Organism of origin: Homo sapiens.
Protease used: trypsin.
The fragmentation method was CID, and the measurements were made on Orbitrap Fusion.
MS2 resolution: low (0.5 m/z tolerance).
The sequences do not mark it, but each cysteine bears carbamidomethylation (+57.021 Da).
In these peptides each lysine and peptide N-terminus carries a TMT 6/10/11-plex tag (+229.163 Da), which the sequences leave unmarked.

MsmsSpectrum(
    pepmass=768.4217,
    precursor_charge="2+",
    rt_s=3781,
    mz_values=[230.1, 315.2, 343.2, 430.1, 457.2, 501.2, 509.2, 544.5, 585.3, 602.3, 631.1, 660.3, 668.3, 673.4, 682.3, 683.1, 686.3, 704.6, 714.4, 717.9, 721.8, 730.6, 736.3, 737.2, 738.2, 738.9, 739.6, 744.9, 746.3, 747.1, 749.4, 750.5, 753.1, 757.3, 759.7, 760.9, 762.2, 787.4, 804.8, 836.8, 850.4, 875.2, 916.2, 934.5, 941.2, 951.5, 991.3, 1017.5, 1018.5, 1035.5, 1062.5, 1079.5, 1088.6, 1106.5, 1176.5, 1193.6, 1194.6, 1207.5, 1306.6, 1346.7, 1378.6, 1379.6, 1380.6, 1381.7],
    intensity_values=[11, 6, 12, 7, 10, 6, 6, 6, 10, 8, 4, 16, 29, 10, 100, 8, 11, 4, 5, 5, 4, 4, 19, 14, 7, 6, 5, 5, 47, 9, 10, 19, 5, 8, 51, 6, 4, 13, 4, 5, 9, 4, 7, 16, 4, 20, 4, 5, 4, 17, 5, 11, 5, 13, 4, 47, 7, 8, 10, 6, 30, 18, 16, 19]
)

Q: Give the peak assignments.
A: 315.2: a1, 343.2: b1, 430.1: y4, 457.2: b2, 501.2: y5, 585.3: b3, 602.3: y6, 668.3: b4-H2O, 682.3: b10++, 686.3: b4, 749.4: y7, 759.7: precursor-H2O++, 787.4: b5, 850.4: y8, 934.5: b6, 951.5: y9, 1017.5: b7-H2O, 1035.5: b7, 1062.5: y10-NH3, 1079.5: y10, 1088.6: b8-H2O, 1106.5: b8, 1176.5: y11-NH3, 1193.6: y11, 1194.6: y11 M+1, 1207.5: b9, 1346.7: b10-NH3

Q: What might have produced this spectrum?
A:
1) LNQTTFTATRPG - 0.99

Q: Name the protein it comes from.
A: Cytochrome c oxidase subunit 2 (MT-CO2, P00403), residues 179 to 190.

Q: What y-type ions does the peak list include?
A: y4, y5, y6, y7, y8, y9, y10 and y11.